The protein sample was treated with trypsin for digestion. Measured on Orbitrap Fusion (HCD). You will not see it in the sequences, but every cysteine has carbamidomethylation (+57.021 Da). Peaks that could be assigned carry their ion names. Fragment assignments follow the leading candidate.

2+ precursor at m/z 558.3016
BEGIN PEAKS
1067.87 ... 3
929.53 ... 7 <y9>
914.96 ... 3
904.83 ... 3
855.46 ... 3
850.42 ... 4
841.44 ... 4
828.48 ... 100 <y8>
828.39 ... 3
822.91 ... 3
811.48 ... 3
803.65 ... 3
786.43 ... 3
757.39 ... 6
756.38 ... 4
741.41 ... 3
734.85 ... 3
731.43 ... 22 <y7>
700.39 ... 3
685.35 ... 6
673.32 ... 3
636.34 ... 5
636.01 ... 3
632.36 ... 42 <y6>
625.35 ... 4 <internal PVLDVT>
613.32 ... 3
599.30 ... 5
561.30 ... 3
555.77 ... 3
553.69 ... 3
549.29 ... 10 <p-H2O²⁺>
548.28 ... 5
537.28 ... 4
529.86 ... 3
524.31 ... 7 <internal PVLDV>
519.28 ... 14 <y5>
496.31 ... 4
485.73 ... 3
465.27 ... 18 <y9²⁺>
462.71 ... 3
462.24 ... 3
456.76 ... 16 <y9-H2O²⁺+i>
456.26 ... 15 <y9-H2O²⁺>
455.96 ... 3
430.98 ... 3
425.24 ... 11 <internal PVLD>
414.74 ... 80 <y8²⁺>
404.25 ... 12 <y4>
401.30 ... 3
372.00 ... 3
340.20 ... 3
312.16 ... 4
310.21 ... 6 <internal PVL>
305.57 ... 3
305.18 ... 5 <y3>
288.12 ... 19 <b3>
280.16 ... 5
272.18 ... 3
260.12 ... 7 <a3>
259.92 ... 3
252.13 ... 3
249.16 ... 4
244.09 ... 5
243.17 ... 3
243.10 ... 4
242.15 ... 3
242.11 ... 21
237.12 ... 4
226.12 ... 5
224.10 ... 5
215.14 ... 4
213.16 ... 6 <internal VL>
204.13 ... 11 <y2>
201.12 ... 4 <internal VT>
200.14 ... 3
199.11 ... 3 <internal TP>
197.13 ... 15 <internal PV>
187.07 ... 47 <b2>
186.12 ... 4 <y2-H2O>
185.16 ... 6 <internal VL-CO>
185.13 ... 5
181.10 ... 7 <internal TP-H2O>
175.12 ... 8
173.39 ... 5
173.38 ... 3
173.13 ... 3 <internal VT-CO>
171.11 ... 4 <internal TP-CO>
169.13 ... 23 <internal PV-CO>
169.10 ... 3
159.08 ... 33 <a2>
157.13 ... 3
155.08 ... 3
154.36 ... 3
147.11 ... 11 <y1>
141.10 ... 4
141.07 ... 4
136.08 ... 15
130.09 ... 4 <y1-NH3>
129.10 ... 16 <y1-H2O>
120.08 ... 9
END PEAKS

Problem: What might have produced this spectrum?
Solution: DATPVLDVTGK (99%)

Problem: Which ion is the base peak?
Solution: The peak at m/z 828.48 is the ion y8, which here means the last 8 residues (PVLDVTGK), charge 1+.

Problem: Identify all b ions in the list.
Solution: b2 and b3.